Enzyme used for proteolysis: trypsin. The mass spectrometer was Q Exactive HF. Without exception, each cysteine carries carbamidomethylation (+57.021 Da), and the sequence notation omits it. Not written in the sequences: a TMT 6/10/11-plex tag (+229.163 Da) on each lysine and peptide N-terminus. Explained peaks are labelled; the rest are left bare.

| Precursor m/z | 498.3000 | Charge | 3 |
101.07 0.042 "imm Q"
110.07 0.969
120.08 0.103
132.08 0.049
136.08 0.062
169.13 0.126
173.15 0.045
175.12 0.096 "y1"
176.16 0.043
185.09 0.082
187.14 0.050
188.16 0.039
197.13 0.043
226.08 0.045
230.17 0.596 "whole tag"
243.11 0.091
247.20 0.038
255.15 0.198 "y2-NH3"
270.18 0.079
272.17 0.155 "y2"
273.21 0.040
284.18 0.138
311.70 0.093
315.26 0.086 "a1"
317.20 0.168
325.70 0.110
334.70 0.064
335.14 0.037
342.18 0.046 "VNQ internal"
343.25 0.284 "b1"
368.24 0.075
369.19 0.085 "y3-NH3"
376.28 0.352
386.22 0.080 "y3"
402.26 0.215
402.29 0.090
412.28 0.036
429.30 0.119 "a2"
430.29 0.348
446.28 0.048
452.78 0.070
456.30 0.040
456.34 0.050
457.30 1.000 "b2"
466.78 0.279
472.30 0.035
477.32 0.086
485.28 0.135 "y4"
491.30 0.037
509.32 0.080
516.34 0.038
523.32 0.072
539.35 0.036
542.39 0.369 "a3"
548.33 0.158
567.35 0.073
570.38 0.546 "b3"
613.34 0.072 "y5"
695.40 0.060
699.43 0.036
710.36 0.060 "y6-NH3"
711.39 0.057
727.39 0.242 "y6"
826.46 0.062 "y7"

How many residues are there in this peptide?
11 amino acid residues.

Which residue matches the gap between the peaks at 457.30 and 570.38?
The spacing comes out at 113.08. That corresponds to leucine or isoleucine (L/I), residue mass 113.08.

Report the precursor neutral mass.
M = (m/z − 1.00728) × 3 = 1491.878 Da.

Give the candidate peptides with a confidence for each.
LNIPVNQVNPR, probability 99%

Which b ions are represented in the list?
b1, b2 and b3.

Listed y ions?
y1, y2, y3, y4, y5, y6 and y7.

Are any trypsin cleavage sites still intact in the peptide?
Zero missed sites.